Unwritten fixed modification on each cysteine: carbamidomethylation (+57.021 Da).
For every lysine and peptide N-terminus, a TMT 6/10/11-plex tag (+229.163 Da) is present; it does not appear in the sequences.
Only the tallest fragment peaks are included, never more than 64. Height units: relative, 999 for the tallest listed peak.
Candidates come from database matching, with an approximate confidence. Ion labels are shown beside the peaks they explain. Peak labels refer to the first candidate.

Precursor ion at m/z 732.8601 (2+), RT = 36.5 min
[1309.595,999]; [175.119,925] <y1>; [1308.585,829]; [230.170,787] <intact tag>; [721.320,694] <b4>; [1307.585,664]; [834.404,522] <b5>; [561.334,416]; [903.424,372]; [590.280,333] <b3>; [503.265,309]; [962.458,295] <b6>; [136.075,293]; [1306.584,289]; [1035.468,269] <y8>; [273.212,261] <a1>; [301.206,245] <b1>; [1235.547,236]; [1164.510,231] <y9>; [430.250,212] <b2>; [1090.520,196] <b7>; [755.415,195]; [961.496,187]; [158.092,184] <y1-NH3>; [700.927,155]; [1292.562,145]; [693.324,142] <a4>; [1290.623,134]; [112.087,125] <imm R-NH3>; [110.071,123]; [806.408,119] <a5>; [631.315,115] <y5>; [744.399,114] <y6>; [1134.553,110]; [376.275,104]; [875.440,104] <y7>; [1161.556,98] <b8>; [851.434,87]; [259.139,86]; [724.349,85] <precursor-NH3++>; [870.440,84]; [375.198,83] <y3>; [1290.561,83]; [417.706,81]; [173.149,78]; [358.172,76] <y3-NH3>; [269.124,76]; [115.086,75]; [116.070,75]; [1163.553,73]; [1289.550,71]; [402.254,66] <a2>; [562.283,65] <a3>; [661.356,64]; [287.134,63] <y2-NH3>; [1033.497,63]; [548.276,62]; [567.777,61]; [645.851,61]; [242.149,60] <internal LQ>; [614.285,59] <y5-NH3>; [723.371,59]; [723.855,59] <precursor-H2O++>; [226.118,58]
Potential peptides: {"AECMLQQAER": 0.99}
Mods: only the fixed ones
Formula: C56[13C]4H102N17[15N]O20S2
Precursor error: -0.5 ppm
Explained intensity: 49%
Source protein: Plastin-2 (Lcp1, Q61233)
Protein's organism: Mus musculus

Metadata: Source organism: Mus musculus. The sample: strain: C57BL/6N; sex: male and female mixed in TMT set. The protease here was trypsin. Spectra were acquired by HCD fragmentation; the instrument was Orbitrap Exploris 240.